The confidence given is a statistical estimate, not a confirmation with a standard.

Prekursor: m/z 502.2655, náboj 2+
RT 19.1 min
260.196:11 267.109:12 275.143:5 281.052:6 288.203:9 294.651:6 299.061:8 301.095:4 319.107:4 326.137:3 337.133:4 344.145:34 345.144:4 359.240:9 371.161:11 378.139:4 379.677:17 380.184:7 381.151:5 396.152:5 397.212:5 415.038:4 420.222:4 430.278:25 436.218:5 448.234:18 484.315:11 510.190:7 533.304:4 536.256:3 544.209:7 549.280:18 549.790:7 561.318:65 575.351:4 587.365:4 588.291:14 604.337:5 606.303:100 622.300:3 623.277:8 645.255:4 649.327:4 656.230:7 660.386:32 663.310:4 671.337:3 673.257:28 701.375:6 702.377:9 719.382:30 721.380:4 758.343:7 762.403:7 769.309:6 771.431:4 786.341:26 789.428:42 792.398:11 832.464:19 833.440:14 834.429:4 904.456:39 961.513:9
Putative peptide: VDEVMALAR
Match confidence: confident, 99%
PTMs: none
Calculated monoisotopic mass: 1002.5168 Da
Backbone bonds with an ion: 6 of 8
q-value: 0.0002
Precursor neutral mass: 1002.516 Da
Order not shown by the fragments: L7-R9
Peak identities: {"y3": 359.24, "y4": 430.28, "y5": 561.32, "y6": 660.39, "y7": 789.43, "y8": 904.46, "b3": 344.15, "b3-H2O": 326.14}
Probable co-eluting peptide: YNEHELIGTC(+57.02)LR (3+), giving y2 288.20, y3 448.23, y4 549.28, y5 606.30, b5 673.26, y6 719.38, b6 786.34, y8 961.51

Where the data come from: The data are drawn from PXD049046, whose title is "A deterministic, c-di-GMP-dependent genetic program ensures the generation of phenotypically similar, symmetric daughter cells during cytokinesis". The sample originates from Myxococcus xanthus. The sample: material: cells; treatment: biotin 100 µM and cephalexin 35 µg/ml; time: 4 h; medium: 1% CTT liquid medium; extract: streptavidin enrichment of biotinylated proteins, on-bead tryptic digest. Peptides were produced with trypsin as the protease. The fragmentation method was HCD, and the measurements were made on Orbitrap Exploris 480.